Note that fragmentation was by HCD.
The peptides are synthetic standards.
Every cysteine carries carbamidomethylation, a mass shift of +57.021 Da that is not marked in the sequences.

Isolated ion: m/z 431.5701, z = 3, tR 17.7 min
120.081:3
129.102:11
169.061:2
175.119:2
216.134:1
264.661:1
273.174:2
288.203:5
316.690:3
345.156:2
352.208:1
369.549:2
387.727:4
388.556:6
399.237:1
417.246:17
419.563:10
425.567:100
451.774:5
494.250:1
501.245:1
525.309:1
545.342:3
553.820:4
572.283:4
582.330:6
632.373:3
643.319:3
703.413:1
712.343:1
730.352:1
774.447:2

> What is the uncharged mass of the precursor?
The value is 1291.688 Da, the product of (m/z − 1.00728) and 3.

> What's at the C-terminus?
Arginine, written R.

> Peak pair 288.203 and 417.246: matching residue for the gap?
The gap is 129.043, which matches glutamate (E), residue mass 129.043.

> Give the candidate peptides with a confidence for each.
EGGFKAASKEIR - 0.99

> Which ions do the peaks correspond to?
immonium F = 120.081 | b2-18 = 169.061 | y1 = 175.119 | int(SK) = 216.134 | y4-17^2 = 264.661 | y4^2 = 273.174 | y2 = 288.203 | y5^2 = 316.690 | y6^2 = 352.208 | y10^3 = 369.549 | y7^2 = 387.727 | y11^3 = 388.556 | y3-18 = 399.237 | y3 = 417.246 | precursor-18^3 = 425.567 | y8^2 = 451.774 | b10-18^2 = 494.250 | b5-18 = 501.245 | y9^2 = 525.309 | y4 = 545.342 | y10^2 = 553.820 | b6-18 = 572.283 | y11^2 = 582.330 | y5 = 632.373 | b7-18 = 643.319 | y6 = 703.413 | b8-18 = 730.352 | y7 = 774.447